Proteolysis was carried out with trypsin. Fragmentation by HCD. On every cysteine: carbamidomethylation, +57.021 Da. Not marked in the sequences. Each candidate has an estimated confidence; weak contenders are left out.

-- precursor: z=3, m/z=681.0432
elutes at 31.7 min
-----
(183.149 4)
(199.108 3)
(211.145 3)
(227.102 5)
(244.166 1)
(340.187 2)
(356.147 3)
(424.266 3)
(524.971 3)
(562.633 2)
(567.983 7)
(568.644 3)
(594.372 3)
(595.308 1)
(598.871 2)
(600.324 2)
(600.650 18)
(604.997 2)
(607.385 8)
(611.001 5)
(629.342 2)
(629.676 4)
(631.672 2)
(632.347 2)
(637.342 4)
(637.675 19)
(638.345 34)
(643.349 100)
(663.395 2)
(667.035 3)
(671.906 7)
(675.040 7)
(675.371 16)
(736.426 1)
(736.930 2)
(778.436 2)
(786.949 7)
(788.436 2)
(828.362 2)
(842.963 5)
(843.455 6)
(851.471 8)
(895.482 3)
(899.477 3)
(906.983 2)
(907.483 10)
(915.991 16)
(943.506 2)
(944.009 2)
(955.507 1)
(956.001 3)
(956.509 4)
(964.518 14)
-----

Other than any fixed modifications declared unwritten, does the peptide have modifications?
None to report.

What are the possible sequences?
IPEETEEPIRPRPPRPK, confident, 99%

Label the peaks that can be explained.
244.166 → y2
594.372 → y5
424.266 → y7^2
607.385 → y10^2
671.906 → y11^2
736.426 → y12^2
786.949 → y13^2
851.471 → y14^2
567.983 → y14^3
915.991 → y15^2
611.001 → y15^3
964.518 → y16^2
643.349 → y16^3
211.145 → b2
340.187 → b3
828.362 → b7
899.477 → b15^2
598.871 → y10-17^2
663.395 → y11-17^2
778.436 → y13-17^2
842.963 → y14-17^2
906.983 → y15-18^2
907.483 → y15-17^2
955.507 → y16-18^2
956.001 → y16-17^2
183.149 → a2
675.040 → precursor-18^3
675.371 → precursor-17^3
356.147 → internal PEE
956.509 → y16-17^2 isotope